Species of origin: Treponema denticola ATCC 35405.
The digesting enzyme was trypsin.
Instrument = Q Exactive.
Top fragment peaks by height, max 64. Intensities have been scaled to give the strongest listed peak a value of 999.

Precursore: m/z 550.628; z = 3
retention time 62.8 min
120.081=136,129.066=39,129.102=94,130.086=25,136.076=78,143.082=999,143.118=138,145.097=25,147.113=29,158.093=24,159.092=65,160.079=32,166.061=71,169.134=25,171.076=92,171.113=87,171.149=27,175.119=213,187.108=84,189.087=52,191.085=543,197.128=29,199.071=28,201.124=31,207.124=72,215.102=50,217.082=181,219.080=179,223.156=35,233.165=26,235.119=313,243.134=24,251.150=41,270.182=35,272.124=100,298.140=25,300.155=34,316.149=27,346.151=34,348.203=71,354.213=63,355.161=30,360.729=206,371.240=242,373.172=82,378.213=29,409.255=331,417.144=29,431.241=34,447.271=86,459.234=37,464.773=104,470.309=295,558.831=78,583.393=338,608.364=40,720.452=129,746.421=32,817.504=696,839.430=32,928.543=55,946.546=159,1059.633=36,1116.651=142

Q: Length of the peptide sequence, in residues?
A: 15 residues in total.

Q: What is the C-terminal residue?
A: It is arginine (R).

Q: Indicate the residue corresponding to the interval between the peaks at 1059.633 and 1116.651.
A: It works out to 57.018, which fits glycine (G) (residue mass 57.021).

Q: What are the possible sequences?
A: SMTDVGIEPHIVPVR - 99%

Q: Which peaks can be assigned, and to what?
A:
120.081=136 ?,129.066=39 ?,129.102=94 ?,130.086=25 ?,136.076=78 ?,143.082=999 ?,143.118=138 int. GI-CO,145.097=25 ?,147.113=29 ?,158.093=24 y1-NH3,159.092=65 ?,160.079=32 ?,166.061=71 ?,169.134=25 int. VP-CO,171.076=92 ?,171.113=87 int. GI,171.149=27 ?,175.119=213 y1,187.108=84 int. DV-CO,189.087=52 int. TD-CO,191.085=543 a2,197.128=29 int. VP,199.071=28 int. TD-H2O,201.124=31 ?,207.124=72 int. PH-CO,215.102=50 int. DV,217.082=181 int. TD,219.080=179 b2,223.156=35 int. HI-CO,233.165=26 ?,235.119=313 int. PH,243.134=24 int. IE,251.150=41 int. HI,270.182=35 int. VGI,272.124=100 int. DVG,298.140=25 int. TDV-H2O,300.155=34 int. GIE,316.149=27 int. TDV,346.151=34 ?,348.203=71 int. PHI,354.213=63 y3-NH3,355.161=30 ?,360.729=206 y6^2+,371.240=242 y3,373.172=82 int. TDVG,378.213=29 ?,409.255=331 y7^2+,417.144=29 b4-H2O,431.241=34 ?,447.271=86 int. PHIV,459.234=37 ?,464.773=104 y8-H2O^2+,470.309=295 y4,558.831=78 y10^2+,583.393=338 y5,608.364=40 y11^2+,720.452=129 y6,746.421=32 ?,817.504=696 y7,839.430=32 ?,928.543=55 y8-H2O,946.546=159 y8,1059.633=36 y9,1116.651=142 y10

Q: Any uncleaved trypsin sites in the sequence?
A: Count: 0.